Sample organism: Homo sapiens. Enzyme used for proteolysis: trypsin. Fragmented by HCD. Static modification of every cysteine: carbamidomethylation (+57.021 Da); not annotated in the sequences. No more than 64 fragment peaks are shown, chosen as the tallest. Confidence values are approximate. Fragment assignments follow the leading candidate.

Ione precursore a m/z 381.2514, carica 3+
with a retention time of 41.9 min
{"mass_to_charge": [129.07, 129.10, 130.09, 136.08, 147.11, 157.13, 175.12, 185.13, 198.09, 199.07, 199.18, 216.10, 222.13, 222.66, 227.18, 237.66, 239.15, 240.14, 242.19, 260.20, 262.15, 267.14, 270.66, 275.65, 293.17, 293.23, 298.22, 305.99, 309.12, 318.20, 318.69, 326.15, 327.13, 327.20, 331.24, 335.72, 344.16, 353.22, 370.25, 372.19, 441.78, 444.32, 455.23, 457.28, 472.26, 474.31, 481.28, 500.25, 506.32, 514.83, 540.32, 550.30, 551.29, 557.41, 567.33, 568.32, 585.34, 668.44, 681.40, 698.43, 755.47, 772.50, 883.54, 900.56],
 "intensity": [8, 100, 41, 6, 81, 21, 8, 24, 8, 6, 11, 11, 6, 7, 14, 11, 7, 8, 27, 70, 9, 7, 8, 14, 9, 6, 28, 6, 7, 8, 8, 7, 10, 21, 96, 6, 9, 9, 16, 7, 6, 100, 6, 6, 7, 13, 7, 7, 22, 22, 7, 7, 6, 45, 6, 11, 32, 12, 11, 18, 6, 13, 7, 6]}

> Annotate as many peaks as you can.
129.10 (y1-H2O); 130.09 (y1-NH3); 147.11 (y1); 157.13 (int. LA-CO); 185.13 (int. LA); 198.09 (int. QS-H2O); 199.18 (int. LL-CO); 216.10 (int. QS); 222.66 (y4^2+); 227.18 (int. LL); 242.19 (b2); 260.20 (y2); 293.17 (b5^2+); 298.22 (int. LLA); 326.15 (int. QSQ-H2O); 331.24 (y3); 344.16 (int. QSQ); 353.22 (b3-NH3); 370.25 (b3); 441.78 (b8^2+); 444.32 (y4); 457.28 (b4); 472.26 (int. KQSQ); 506.32 (y9-NH3^2+); 514.83 (y9^2+); 557.41 (y5); 567.33 (b5-H2O); 568.32 (b5-NH3); 585.34 (b5); 668.44 (y6-NH3); 681.40 (b6-NH3); 698.43 (b6); 755.47 (y7-NH3); 772.50 (y7); 883.54 (y8-NH3); 900.56 (y8)

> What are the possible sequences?
LKQSQLLALK [confident, 99%]

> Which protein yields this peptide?
CDK5 regulatory subunit-associated protein 3 (CDK5RAP3, Q96JB5), residues 441 to 450.

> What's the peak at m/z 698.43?
The ion observed at m/z 698.43 is b6. It represents the first 6 residues (LKQSQL), charge 1+.

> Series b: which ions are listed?
b2, b3, b4, b5, b6 and b8.